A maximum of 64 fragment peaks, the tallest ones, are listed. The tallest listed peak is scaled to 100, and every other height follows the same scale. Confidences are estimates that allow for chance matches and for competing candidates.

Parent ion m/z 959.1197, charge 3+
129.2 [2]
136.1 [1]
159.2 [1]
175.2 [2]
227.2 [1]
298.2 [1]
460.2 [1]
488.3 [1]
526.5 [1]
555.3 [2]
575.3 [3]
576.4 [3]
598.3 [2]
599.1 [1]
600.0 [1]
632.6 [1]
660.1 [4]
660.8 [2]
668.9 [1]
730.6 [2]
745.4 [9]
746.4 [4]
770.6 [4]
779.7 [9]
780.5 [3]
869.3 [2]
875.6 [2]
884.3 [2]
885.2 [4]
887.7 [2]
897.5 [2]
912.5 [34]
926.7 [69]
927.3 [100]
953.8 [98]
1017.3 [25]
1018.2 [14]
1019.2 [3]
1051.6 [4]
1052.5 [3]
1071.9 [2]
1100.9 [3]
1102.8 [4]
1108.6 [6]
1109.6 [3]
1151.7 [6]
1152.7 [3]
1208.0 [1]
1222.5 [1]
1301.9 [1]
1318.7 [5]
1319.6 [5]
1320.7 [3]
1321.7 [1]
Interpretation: ESSRDTS(ph)PVRSFQPLGPGYGISQSSR
Probability correct: 0.80
Alternatives: something unlisted (confidence 0.20)
Neutral mass: 2874.337 Da
Ion assignments: 175.2 -> y1, 575.3 -> b5, 598.3 -> b10^2+, 660.1 -> y13^2+, 730.6 -> b13-98^2+, 745.4 -> b7-98, 746.4 -> b7-98 iso1, 779.7 -> b13^2+, 875.6 -> b15-18^2+, 912.5 -> b17-98^2+, 926.7 -> prec-98^3+, 1017.3 -> y19^2+, 1071.9 -> b19^2+, 1100.9 -> y20^2+, 1108.6 -> y11, 1109.6 -> y11 iso1, 1318.7 -> y13

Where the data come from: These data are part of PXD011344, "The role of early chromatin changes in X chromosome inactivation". The sample was prepared from Mus musculus. Enzyme used for proteolysis: trypsin. Instrument and fragmentation method: Orbitrap Fusion, HCD. Low-resolution MS/MS; allow 0.5 m/z on fragment masses.